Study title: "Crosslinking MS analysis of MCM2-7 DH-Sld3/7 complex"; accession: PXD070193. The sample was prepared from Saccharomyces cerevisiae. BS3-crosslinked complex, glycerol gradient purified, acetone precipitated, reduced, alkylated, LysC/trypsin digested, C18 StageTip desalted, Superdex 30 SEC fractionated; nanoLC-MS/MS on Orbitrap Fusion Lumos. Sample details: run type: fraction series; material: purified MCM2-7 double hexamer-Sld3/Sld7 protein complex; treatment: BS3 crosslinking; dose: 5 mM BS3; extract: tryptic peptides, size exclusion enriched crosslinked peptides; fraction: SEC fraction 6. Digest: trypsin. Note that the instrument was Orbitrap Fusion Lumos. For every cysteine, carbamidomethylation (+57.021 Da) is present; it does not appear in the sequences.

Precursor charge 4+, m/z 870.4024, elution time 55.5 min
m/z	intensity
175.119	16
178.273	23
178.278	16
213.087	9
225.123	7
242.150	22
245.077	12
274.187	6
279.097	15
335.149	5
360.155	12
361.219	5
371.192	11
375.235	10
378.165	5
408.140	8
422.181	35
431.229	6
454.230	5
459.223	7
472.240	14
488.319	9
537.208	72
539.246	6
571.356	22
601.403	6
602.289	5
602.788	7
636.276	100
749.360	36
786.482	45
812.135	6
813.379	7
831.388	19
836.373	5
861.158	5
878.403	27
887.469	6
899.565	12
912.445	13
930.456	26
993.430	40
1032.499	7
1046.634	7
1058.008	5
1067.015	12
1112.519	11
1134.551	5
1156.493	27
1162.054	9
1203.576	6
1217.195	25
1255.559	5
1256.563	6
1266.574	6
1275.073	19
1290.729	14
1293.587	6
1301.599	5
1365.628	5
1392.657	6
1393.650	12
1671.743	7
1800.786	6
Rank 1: LQETPDFVPDGQ[Deamidated]TPHSISLCVYDELVDSCR
Conf.: 80%
Observed mass: 3477.580 Da
Annotated peaks:
* 175.119 = y1+
* 213.087 = internal PD
* 225.123 = b2-NH3+
* 242.150 = b2+
* 245.077 = internal DE
* 279.097 = internal YD
* 335.149 = y2+
* 360.155 = internal PDF
* 371.192 = b3+
* 378.165 = internal VYD
* 408.140 = internal YDE
* 422.181 = y3+
* 454.230 = b4-H2O+
* 459.223 = internal PDFV
* 472.240 = b4+
* 537.208 = y4+
* 636.276 = y5+
* 749.360 = y6+
* 813.379 = b7-H2O+
* 831.388 = b7+
* 878.403 = y7+
* 912.445 = b8-H2O+
* 930.456 = b8+
* 993.430 = y8+
* 1032.499 = b19++
* 1112.519 = b20++
* 1156.493 = y9+
* 1162.054 = b21++
* 1255.559 = y10+
* 1256.563 = y10+ iso1
* 1275.073 = y22++